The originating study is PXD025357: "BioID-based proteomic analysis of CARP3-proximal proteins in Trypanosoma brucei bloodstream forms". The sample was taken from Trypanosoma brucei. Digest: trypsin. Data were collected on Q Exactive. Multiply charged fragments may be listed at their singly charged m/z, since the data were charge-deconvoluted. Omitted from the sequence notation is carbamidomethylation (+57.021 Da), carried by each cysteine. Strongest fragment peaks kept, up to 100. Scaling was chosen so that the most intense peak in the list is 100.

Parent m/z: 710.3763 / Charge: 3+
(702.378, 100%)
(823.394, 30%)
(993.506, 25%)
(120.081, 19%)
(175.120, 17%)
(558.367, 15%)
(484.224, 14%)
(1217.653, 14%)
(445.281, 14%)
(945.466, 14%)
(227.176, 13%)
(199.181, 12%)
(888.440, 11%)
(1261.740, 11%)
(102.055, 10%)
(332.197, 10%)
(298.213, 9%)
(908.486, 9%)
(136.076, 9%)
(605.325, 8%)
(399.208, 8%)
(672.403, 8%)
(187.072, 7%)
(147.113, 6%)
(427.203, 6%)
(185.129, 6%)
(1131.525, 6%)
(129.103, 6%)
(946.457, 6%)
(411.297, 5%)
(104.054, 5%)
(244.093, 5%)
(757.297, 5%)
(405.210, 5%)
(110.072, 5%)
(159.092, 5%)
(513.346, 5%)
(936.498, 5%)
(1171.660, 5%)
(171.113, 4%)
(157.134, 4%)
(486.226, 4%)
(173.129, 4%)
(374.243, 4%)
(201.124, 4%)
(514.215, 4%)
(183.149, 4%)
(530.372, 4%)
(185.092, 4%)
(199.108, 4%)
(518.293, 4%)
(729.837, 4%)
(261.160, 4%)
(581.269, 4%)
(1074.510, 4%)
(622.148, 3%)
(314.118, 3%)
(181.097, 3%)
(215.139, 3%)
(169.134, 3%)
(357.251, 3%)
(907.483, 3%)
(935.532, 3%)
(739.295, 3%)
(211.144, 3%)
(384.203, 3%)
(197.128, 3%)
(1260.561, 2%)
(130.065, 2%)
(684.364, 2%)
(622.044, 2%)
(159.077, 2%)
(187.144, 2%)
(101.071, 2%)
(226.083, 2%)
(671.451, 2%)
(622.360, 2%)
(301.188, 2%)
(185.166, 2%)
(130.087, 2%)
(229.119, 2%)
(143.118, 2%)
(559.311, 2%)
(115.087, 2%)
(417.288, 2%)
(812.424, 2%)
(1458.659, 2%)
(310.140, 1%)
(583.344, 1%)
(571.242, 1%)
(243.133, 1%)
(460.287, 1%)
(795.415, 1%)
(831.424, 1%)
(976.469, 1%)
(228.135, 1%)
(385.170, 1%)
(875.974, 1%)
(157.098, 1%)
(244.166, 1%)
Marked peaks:
y1 +R: 175.120
y3 +TE: 405.210
y4 +L: 518.293
y5 +S: 605.325
y6 +P: 702.378
y7 +E: 831.424
y8 +G: 888.440
y9 +G: 945.466
y10 +E: 1074.510
y11 +G: 1131.525
y12 +E: 1260.561
y14 +PT: 1458.659
y14++: 729.837
b2 +LL: 227.176
b3 +A: 298.213
b4 +L: 411.297
b5 +F: 558.367
b6 +L: 671.451
y6-H2O: 684.364
a2: 199.181
a5: 530.372
internal-PS-CO: 157.098
internal-LA-CO: 157.134
internal-EG-CO: 159.077
internal-PT-CO: 171.113
internal-SL-CO: 173.129
internal-PT-H2O: 181.097
internal-LP-CO: 183.149
internal-PS: 185.092
internal-LA: 185.129
internal-EG: 187.072
internal-LT-CO: 187.144
internal-LT-H2O: 197.128
internal-PT: 199.108
internal-SL: 201.124
internal-LP: 211.144
internal-LT: 215.139
internal-GEG-H2O: 226.083
internal-GEG: 244.093
internal-LF: 261.160
internal-ALF: 332.197
internal-LFL: 374.243
internal-PTEG: 385.170
internal-LALF: 445.281
internal-PTEGE: 514.215
immonium E: 102.055
immonium F: 120.081
Candidate sequences:
1. LLALFLPTEGEGGEPSLTER: 99%
Modified residues: none | Molecular formula: C95H153N23O32 | Calculated mass: 2128.1052 Da | Mass error: +0.9 ppm | Matched intensity: 59% | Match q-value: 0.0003 | Protein match: Dynein heavy chain, putative (Tb03.27F10.490, Q57WX6) | Protein's organism: Trypanosoma brucei